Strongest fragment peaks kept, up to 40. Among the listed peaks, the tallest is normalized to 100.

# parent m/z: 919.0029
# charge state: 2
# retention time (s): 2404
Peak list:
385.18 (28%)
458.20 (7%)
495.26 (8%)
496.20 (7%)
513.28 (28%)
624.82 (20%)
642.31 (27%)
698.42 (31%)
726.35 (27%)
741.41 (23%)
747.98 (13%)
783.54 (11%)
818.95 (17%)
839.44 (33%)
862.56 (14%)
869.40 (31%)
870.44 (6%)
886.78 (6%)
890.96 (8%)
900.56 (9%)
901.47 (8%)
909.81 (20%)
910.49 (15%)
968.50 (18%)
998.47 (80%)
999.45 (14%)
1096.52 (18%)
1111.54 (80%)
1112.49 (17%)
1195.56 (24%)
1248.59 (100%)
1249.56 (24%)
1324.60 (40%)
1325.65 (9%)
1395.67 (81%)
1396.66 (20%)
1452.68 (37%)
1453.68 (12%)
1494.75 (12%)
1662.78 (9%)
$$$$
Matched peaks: 385.18 y3, 495.26 y4-H2O, 513.28 y4, 624.82 y10++, 642.31 y5, 698.42 y11++, 726.35 b7, 741.41 y6, 747.98 y12++, 783.54 y13++, 818.95 y14++, 839.44 b8, 862.56 y15++, 869.40 y7, 870.44 y7 iso1, 909.81 p-H2O++, 968.50 b9, 998.47 y8, 999.45 y8 iso1, 1096.52 b10, 1111.54 y9, 1112.49 y9 iso1, 1195.56 b11, 1248.59 y10, 1249.56 y10 iso1, 1324.60 b12, 1325.65 b12 iso1, 1395.67 y11, 1396.66 y11 iso1, 1452.68 b13, 1453.68 b13 iso1, 1494.75 y12, 1662.78 b15
ID: ISAAVFHLEQVEQPLR [0.99]
Mods: none
Chemical formula: C83H133N23O24
Share of listed intensity explained: 94%
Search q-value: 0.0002
Precursor neutral mass: 1835.991 Da
Order taken from the database: P14-L15

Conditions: Instrument: Orbitrap Fusion ETD (fragmentation by CID). Low-resolution MS/MS; allow 0.5 m/z on fragment masses. Sample: chemically synthesised peptides.